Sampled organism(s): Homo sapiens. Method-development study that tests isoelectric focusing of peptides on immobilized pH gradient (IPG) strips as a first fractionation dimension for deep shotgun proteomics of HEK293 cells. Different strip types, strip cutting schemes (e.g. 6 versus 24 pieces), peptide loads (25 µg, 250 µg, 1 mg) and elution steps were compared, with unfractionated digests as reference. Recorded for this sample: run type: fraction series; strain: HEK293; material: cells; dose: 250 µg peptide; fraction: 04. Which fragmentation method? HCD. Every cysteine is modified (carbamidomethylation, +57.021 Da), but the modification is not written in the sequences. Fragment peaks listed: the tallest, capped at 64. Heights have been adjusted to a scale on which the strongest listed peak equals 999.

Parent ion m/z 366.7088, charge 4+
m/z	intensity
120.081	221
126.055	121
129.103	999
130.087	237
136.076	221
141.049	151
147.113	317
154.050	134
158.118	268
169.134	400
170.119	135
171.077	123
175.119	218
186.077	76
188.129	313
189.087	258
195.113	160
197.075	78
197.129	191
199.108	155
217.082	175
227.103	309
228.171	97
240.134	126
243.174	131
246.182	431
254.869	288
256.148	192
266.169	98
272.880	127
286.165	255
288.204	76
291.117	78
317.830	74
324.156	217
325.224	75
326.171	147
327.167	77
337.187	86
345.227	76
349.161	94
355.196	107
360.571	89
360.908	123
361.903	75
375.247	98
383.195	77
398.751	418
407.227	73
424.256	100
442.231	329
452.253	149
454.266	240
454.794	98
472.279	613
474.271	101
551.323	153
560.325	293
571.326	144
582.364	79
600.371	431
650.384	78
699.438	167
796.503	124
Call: SEKPPEPVKPEVK
Est. probability: 99%
Formula: C66H110N16O21
Monoisotopic mass: 1462.8031 Da
Explained intensity: 53%
Protein match: Cysteine and histidine-rich domain-containing protein 1 (CHORDC1, Q9UHD1)
Position in protein: 66-78
Explained peaks: [(129.103, "y1-H2O"), (472.279, "y4"), (246.182, "y2"), (600.371, "y5"), (398.751, "y7 2+"), (442.231, "b4"), (147.113, "y1"), (560.325, "y10 2+"), (189.087, "a2"), (454.266, "y4-H2O"), (130.087, "y1-NH3"), (324.156, "PPE internal"), (217.082, "b2"), (699.438, "y6"), (551.323, "y10-H2O 2+"), (452.253, "EKPP internal"), (326.171, "EPV internal"), (796.503, "y7"), (355.196, "EKP internal"), (266.169, "y7 3+"), (228.171, "y2-H2O"), (337.187, "EKP-H2O internal"), (582.364, "y5-H2O"), (650.384, "PVKPEV internal"), (327.167, "b3-H2O"), (383.195, "b7 2+"), (325.224, "PVK internal")]